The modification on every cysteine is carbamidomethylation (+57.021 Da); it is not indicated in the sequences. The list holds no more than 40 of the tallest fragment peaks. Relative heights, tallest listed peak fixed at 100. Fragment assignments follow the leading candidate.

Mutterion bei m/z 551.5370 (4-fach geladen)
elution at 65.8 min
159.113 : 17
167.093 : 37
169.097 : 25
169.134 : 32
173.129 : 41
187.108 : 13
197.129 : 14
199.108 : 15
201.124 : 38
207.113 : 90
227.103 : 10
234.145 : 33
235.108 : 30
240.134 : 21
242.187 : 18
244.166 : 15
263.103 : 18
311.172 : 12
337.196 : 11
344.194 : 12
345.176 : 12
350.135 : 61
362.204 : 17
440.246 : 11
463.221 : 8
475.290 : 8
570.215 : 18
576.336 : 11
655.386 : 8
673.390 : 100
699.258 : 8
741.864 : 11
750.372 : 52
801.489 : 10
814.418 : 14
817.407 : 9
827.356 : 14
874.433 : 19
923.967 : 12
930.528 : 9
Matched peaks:
mz,ion
173.129,a2
199.108,internal-PT
201.124,b2
207.113,internal-SF-CO
227.103,internal-PE
234.145,y2
235.108,internal-SF
242.187,internal-LK
263.103,internal-FD
337.196,y6(2+)
344.194,y3-H2O
345.176,y3-NH3
350.135,internal-SFD
362.204,y3
463.221,b4
475.290,y4
570.215,internal-PENND
576.336,y5
673.390,y6
699.258,internal-PENNDE
741.864,y13-NH3(2+)
750.372,y13(2+)
801.489,y7
814.418,y14(2+)
930.528,y8
Top hit: ISFDLKPENNDEKPTIQSK (very strong)
Mods: none
Molecular formula: C96H155N25O34
Monoisotopic mass: 2202.1168 Da
Error: +0.9 ppm
Backbone bonds with an ion: 11 of 18
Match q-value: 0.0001
Order not fixed by the main ion series: I1-S2, F3-D4, P7-D11, S18-K19

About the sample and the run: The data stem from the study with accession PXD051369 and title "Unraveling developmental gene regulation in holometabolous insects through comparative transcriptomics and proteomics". The material is from Bombyx mori. Cryo-milled whole animals lysed in LDS/DTT, short NuPAGE gel run, in-gel trypsin digestion, C18 StageTips; 50 cm C18 nanoLC, Orbitrap Exploris 480, positive mode, top-20 DDA; MaxQuant LFQ. Peptides were generated by digestion with trypsin. Acquired on Orbitrap Exploris 480 with HCD.